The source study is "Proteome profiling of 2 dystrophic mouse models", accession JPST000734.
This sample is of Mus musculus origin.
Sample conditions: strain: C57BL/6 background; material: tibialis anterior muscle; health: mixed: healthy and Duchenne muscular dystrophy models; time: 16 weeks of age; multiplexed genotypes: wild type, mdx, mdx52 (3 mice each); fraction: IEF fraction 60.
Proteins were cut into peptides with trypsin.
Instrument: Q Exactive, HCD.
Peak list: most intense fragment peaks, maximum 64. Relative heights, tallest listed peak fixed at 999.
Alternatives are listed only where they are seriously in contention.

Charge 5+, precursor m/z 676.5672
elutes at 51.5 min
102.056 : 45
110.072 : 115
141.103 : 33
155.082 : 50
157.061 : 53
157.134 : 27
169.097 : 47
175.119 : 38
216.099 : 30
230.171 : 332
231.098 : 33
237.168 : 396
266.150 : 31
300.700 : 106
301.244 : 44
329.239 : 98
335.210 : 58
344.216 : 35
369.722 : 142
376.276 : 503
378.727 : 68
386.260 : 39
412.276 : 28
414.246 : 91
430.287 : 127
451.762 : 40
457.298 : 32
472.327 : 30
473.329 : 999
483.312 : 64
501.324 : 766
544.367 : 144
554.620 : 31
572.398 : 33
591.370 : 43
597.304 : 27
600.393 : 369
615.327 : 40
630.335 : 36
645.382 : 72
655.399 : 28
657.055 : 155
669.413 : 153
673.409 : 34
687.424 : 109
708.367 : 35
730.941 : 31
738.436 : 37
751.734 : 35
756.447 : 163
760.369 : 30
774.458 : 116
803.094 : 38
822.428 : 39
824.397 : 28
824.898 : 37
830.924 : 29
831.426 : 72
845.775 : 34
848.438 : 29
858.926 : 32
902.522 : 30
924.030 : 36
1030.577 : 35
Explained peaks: 102.056: Imm-E, 110.072: Imm-H, 141.103: internal PA-CO, 155.082: internal GP, 169.097: internal PA, 216.099: internal SAG, 230.171: cleaved tag, 231.098: internal TE, 237.168: y2++, 266.150: internal PPA, 301.244: a1, 329.239: b1, 376.276: y1, 378.727: y5-H2O++, 412.276: b2-H2O, 430.287: b2, 473.329: y2, 483.312: b3-H2O, 501.324: b3, 544.367: y3, 572.398: a4, 600.393: b4, 655.399: y4-H2O, 669.413: b5-H2O, 673.409: y4, 687.424: b5, 756.447: b6-H2O, 774.458: b6, 902.522: b8, 1030.577: b10
Suggested sequence: [TMT6plex]-VTAVSSAGAGPPAVLDQPVHIQEITEAPK[TMT6plex] + a calcium ion in place of two protons (+37.947 Da) (site open) - 0.40 / none of these - 0.60
Precursor neutral mass: 3377.800 Da